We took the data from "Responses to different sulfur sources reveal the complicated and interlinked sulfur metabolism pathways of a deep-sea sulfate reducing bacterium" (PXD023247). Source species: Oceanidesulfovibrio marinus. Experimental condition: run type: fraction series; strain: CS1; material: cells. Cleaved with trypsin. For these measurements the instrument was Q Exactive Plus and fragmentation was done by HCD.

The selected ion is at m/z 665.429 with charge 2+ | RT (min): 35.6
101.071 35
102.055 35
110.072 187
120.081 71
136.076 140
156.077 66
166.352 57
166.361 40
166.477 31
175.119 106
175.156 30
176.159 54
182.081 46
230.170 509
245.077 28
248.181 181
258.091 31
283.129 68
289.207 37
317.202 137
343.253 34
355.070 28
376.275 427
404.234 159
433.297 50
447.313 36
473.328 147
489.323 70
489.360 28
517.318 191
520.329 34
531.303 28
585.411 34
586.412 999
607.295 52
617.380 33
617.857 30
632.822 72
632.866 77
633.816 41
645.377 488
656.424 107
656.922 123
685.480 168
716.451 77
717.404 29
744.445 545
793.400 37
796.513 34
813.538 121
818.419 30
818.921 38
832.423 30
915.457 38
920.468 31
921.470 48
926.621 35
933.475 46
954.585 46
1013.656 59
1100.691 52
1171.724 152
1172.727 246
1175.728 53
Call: [TMT6plex]-SSIQVPLK[TMT6plex] (confidence 99%)
Modifications: a TMT 6/10/11-plex tag on the N-terminus and a TMT 6/10/11-plex tag on K8
Calculated monoisotopic mass: 1328.8433 Da
Matched intensity: 62%
Bond coverage: 7 of 7
Neutral mass: 1328.843 Da
Order not shown by the fragments: none
Fragment annotation:
586.412 → y3+
744.445 → b5+
230.170 → cleaved tag
645.377 → b4+
376.275 → y1+
517.318 → b3+
685.480 → y4+
404.234 → b2+
317.202 → b1+
656.922 → parent-NH3++
813.538 → y5+
656.424 → parent-H2O++
716.451 → a5+
489.323 → a3+
1013.656 → y7+
954.585 → b7+
289.207 → a1+
926.621 → y6+
101.071 → imm(Q)
796.513 → y5-NH3+
617.380 → a4+
489.360 → y2+